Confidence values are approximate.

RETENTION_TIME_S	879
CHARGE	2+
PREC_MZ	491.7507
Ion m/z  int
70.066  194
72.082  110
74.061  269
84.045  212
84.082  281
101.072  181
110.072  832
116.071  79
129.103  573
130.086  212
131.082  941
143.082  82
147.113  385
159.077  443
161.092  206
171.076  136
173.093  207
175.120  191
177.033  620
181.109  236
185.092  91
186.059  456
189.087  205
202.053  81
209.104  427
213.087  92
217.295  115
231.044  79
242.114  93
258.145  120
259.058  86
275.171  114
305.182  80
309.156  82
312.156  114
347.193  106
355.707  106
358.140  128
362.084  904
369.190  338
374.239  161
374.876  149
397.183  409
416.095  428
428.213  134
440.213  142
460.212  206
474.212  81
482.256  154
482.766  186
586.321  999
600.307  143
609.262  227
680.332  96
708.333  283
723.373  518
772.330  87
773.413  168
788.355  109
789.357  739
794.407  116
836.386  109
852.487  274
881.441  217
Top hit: TSAHPDVQK
Match probability: 0.99
Modified residues: none; Formula: C41H67N13O15; Calculated monoisotopic mass: 981.4880 Da; Precursor mass error: -1.1 ppm; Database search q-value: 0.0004; Protein match: Ubiquitin carboxyl-terminal hydrolase 24 (USP24, Q9UPU5)
Fragment ions:
70.07  immonium P
72.08  immonium V
74.06  a1
84.05  immonium Q-NH3
84.08  immonium K-NH3
101.07  immonium Q
110.07  immonium H
129.10  y1-H2O
130.09  y1-NH3
147.11  y1
161.09  a2
171.08  b2-H2O
189.09  b2
242.11  b3-H2O
258.15  y2-NH3
275.17  y2
312.16  int(PDV)
369.19  a4
374.24  y3
397.18  b4
440.21  int(PDVQ)
586.32  y5
609.26  b6
680.33  a7
708.33  b7
723.37  y6
794.41  y7
836.39  b8
881.44  y8

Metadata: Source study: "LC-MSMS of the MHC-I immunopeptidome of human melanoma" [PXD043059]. The analysed material came from Homo sapiens. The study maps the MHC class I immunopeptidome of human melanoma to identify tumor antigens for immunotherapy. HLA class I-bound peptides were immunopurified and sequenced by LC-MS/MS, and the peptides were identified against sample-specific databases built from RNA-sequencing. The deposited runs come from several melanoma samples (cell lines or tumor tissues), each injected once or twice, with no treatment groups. Experimental condition: extract: MHC class I immunoprecipitated peptides. Was there a digestion step? No, the peptides were measured without protease treatment. Run on orbitrap.